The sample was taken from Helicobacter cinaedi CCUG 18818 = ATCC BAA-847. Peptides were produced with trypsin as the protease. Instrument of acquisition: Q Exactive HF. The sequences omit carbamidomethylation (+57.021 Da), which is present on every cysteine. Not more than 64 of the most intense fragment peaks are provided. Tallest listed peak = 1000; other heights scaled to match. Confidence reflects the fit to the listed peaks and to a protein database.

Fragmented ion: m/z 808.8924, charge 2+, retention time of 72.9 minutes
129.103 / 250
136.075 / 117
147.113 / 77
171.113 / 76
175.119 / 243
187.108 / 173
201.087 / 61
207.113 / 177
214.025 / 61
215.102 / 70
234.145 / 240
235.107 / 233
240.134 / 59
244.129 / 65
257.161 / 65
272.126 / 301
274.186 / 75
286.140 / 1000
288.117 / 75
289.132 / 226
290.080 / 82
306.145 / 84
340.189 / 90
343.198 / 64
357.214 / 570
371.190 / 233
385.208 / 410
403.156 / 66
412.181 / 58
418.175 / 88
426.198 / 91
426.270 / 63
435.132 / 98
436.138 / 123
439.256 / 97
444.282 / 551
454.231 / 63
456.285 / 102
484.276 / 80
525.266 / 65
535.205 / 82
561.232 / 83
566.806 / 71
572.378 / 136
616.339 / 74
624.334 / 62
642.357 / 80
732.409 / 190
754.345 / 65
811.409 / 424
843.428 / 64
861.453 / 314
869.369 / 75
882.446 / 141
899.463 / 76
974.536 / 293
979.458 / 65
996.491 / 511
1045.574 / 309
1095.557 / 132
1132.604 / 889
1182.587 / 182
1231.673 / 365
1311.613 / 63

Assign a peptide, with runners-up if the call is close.
AYAESVNAPYVNYR
ID confidence: almost certain

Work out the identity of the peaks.
m/z 136.08: Imm-Y
m/z 175.12: y1
m/z 207.11: a2
m/z 235.11: b2
m/z 288.12: internal AES
m/z 306.15: b3
m/z 811.41: y6
m/z 882.45: y7
m/z 979.46: y8-NH3
m/z 996.49: y8
m/z 1095.56: y9
m/z 1182.59: y10
Likely interfering peptide: IGDVVSAIECKPISK, charge 2, m/z 808.44; its peaks: y1 147.11, b2 171.11, y2 234.15, b3 286.14, b4 385.21, y4 444.28, b5 484.28, y5 572.38, y6 732.41, y7 861.45, y8 974.54, y9 1045.57, y10 1132.60, y11 1231.67